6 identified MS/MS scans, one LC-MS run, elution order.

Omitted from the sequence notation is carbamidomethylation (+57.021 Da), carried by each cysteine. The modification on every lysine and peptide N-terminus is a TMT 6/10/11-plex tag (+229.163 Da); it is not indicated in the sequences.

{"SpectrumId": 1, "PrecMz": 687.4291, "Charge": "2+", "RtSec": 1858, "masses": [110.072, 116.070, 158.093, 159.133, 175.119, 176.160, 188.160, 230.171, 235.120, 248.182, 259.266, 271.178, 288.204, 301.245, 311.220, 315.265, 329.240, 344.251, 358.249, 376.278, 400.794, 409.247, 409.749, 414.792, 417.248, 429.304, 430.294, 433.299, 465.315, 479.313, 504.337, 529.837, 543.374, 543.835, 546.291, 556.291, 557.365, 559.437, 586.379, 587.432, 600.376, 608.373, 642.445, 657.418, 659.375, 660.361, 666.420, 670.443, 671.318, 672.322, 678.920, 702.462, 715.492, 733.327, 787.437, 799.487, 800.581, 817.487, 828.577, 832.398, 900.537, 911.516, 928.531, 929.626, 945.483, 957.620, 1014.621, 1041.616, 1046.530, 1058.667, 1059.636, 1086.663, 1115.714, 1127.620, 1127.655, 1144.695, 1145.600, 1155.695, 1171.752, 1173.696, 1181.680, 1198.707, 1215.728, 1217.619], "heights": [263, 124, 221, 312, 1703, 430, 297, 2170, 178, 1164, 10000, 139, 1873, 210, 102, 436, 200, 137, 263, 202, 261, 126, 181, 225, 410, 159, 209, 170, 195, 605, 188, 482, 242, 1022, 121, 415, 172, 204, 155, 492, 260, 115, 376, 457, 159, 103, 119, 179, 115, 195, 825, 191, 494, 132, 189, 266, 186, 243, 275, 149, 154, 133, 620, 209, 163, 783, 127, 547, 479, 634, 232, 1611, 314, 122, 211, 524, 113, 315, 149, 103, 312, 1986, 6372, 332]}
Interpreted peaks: {"230.171": "cleaved tag", "288.204": "y2", "175.119": "y1", "1086.663": "b5", "543.835": "b5(2+)", "678.920": "prec-17(2+)", "957.620": "b4", "1058.667": "a5", "479.313": "b4(2+)", "715.492": "b2", "587.432": "b1", "417.248": "y3", "828.577": "b3", "600.376": "b6(2+)", "158.093": "y1-17", "929.626": "a4", "559.437": "a1", "787.437": "y6", "800.581": "a3", "659.375": "y5", "271.178": "y2-17", "546.291": "y4"}
ID: KQIEEIR
Probability correct: 99%
Not ruled out: n/a

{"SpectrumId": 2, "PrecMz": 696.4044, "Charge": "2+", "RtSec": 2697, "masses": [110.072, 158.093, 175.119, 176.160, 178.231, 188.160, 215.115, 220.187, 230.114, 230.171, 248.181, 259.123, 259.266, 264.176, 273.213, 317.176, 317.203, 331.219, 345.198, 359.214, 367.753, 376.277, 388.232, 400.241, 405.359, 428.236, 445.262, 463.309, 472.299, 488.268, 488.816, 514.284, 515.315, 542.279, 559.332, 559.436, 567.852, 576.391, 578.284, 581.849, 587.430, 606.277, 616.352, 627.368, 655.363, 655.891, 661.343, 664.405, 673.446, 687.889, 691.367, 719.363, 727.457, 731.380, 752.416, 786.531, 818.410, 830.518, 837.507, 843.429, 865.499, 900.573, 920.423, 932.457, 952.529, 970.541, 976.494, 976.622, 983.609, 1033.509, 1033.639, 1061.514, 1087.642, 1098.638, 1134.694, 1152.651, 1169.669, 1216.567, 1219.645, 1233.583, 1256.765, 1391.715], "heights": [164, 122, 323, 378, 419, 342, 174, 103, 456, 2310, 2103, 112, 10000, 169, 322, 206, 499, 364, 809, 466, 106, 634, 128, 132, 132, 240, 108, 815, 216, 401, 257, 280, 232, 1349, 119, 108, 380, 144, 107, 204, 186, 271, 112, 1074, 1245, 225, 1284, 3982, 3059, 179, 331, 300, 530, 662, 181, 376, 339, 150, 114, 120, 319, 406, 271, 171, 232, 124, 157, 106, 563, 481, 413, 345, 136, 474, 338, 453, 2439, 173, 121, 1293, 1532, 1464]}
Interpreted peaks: {"664.405": "prec-64(2+)", "673.446": "y4", "230.171": "cleaved tag", "542.279": "b3-64", "655.363": "b4-64", "463.309": "y2", "345.198": "b1", "376.277": "y1", "983.609": "y7-64", "317.203": "a1", "900.573": "y6", "786.531": "y5", "691.367": "a4", "865.499": "b6-64", "719.363": "b4", "606.277": "b3", "428.236": "b2-64", "952.529": "b7-64", "752.416": "b5-64", "687.889": "prec-17(2+)", "576.391": "y3", "578.284": "a3"}
ID: DM(+15.99)NLPLSK
Probability correct: 90%
Not ruled out: n/a

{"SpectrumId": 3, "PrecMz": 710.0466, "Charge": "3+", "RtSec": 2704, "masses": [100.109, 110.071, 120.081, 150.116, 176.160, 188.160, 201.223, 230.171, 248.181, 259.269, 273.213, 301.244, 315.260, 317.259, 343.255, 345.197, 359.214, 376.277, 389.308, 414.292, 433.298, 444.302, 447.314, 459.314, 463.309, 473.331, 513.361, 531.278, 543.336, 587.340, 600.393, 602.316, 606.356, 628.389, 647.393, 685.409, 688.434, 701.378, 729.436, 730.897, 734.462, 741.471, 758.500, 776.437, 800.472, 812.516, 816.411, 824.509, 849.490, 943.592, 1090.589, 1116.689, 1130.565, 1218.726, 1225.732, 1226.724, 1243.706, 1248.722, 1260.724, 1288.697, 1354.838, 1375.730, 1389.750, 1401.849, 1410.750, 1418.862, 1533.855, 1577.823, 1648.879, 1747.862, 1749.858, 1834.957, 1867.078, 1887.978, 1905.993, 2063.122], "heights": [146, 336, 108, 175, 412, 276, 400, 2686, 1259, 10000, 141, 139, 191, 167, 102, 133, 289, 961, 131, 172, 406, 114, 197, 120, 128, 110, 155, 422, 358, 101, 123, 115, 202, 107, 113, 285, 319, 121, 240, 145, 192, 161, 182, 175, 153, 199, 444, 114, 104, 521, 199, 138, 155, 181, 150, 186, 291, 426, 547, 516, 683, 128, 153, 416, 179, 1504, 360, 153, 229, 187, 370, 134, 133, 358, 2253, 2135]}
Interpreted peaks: {"230.171": "cleaved tag", "376.277": "y1", "1288.697": "b7", "816.411": "b5", "1248.722": "y7-64", "531.278": "b2", "1533.855": "y10-64", "1648.879": "y11-64", "606.356": "y3-18", "776.437": "y5-64", "701.378": "b4", "459.314": "y2-64", "602.316": "b3", "647.393": "y4-64", "587.340": "b6(2+)"}
ID: WDAVDKDESTM(+15.99)K
Probability correct: 90%
Not ruled out: n/a

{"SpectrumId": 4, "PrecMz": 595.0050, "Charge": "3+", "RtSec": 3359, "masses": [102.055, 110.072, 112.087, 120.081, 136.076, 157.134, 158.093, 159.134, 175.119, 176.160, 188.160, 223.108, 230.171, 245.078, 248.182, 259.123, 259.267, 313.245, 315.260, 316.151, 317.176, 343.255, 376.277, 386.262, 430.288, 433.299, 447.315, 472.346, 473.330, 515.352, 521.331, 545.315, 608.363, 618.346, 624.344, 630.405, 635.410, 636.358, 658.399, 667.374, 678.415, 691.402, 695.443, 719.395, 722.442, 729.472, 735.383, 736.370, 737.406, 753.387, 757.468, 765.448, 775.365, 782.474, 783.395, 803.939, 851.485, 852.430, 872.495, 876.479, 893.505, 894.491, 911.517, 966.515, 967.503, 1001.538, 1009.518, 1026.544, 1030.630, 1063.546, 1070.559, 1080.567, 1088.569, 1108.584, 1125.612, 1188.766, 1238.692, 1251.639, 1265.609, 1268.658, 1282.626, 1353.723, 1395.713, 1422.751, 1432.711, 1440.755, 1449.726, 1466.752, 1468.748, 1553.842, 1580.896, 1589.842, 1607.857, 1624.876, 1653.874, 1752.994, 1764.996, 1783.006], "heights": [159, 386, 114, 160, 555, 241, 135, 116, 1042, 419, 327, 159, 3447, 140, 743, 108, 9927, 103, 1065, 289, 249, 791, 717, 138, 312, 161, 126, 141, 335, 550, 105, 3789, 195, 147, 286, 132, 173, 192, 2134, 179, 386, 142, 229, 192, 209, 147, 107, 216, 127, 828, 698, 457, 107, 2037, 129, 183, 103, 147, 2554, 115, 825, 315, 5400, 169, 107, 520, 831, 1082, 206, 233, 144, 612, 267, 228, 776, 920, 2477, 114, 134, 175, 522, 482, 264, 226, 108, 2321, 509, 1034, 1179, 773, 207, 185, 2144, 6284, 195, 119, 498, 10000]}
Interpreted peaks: {"1783.006": "prec", "911.517": "y5", "545.315": "b3", "230.171": "cleaved tag", "872.495": "b6", "1238.692": "y8", "1440.755": "y10", "658.399": "b4", "782.474": "y4", "1026.544": "y6", "315.260": "a1", "175.119": "y1", "1009.518": "y6-17", "893.505": "y5-18", "343.255": "b1", "1125.612": "y7", "757.468": "b5", "136.076": "Y immonium", "515.352": "y2-17", "1001.538": "b7", "1353.723": "y9", "765.448": "y4-17", "678.415": "y3-17", "894.491": "y5-17", "430.288": "b2", "316.151": "int. SDL", "1088.569": "b8", "695.443": "y3", "1108.584": "y7-17", "1422.751": "y10-18", "608.363": "int. SYK", "102.055": "E immonium", "729.472": "a5", "1070.559": "b8-18", "158.093": "y1-17", "630.405": "a4", "737.406": "int. ESYK", "112.087": "R-17 immonium", "1251.639": "b9"}
ID: ISDLVDESYKR
Probability correct: 99%
Not ruled out: n/a

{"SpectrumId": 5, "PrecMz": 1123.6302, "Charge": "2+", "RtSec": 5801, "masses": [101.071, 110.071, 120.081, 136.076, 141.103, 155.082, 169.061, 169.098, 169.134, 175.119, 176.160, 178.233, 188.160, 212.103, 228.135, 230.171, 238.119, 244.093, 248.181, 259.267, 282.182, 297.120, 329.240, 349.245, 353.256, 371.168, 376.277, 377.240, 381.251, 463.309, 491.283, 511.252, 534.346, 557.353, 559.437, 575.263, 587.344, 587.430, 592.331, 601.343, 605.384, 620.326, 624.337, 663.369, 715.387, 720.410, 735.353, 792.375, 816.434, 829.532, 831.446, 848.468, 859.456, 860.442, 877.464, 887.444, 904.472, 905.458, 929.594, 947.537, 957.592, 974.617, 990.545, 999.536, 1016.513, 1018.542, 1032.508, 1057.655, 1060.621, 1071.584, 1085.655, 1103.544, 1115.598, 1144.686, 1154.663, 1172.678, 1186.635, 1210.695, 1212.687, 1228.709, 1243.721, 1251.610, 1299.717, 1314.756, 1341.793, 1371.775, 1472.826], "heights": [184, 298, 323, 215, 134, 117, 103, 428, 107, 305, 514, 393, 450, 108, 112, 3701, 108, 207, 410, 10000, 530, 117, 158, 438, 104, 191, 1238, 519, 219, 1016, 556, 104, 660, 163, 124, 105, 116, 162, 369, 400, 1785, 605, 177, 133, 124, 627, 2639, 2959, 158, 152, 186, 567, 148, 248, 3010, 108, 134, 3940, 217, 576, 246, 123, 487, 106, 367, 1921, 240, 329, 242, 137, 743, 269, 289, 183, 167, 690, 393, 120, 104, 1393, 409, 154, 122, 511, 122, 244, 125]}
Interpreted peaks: {"905.458": "b6", "230.171": "cleaved tag", "877.464": "a6", "792.375": "b5", "735.353": "b4", "1018.542": "b7", "605.384": "y4", "1228.709": "y10", "376.277": "y1", "463.309": "y2", "534.346": "y3", "720.410": "y5", "620.326": "b3", "947.537": "y7", "848.468": "y6", "491.283": "b2", "282.182": "int. IPA", "377.240": "b1", "990.545": "a7", "349.245": "a1", "169.098": "int. PA", "1186.635": "b9", "592.331": "a3", "120.081": "F immonium", "1115.598": "b8", "1060.621": "y8", "381.251": "int. GLIP", "244.093": "int. NE", "831.446": "y6-17", "101.071": "Q immonium", "624.337": "int. PAIVQD", "141.103": "int. PA-28", "1341.793": "y11", "1299.717": "b10", "1210.695": "y10-18", "228.135": "int. VQ", "887.444": "b6-18"}
ID: FNEDGLIPAIVQDAASK
Probability correct: 99%
Not ruled out: n/a

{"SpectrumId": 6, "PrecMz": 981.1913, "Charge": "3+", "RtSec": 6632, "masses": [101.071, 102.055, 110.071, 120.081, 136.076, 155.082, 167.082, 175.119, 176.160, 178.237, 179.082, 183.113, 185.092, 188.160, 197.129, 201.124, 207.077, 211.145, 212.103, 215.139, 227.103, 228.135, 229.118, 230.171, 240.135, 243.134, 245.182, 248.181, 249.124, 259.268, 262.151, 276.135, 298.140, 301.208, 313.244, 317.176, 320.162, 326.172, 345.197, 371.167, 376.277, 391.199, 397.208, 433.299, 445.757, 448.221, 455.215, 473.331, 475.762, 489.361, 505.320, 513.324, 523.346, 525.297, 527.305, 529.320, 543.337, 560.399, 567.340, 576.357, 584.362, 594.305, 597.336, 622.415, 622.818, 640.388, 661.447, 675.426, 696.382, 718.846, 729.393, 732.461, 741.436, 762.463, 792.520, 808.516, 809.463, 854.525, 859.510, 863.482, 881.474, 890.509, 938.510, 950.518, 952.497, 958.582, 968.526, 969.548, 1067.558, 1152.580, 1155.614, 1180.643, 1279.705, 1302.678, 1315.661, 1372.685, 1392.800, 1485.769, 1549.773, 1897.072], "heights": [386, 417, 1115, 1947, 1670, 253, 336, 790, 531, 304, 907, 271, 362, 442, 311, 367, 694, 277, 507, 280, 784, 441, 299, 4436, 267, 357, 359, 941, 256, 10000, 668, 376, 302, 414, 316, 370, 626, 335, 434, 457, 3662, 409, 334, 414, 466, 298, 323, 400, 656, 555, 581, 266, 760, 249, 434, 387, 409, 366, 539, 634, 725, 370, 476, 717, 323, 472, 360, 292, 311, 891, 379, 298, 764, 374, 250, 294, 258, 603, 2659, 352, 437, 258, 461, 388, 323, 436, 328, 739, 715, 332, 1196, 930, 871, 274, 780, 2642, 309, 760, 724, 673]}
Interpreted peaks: {"230.171": "cleaved tag", "1372.685": "b12-64", "120.081": "F immonium", "1155.614": "y22-17(2+)", "110.071": "H immonium", "1180.643": "y10", "718.846": "b12(2+)", "1279.705": "y11", "175.119": "y1", "1315.661": "b11-64", "1485.769": "b13-64", "1549.773": "b13", "1067.558": "y9", "567.340": "y5", "597.336": "b3-18", "938.510": "y8", "881.474": "b15(2+)", "102.055": "E immonium", "696.382": "y6", "1392.800": "y12", "809.463": "y7"}
ID: NRDGFVM(+15.99)GEGAGIIVLEELEHALAR
Probability correct: 90%
Not ruled out: n/a
Likely interfering peptide: APELTLDGEFQFDAAFVPSVAEK (3+, m/z 980.52): y1 376.277, y2 505.320, b3 527.305, y3 576.357, b4 640.388, y4 675.426, b5 741.436, y5 762.463, b6 854.525, y6 859.510, y7 958.582, b7 969.548, b10 1302.678

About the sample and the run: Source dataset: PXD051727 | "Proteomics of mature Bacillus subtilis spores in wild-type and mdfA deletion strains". Origin (species): Bacillus subtilis PY79. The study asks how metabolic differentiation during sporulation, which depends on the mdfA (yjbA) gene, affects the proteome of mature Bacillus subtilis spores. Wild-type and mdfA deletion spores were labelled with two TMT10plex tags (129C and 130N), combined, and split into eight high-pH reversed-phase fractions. Recorded for this sample: strain: PY79; material: mature spores; extract: high pH reversed-phase peptide fraction; fraction: 4. The protease here was trypsin. The data come from Orbitrap Fusion.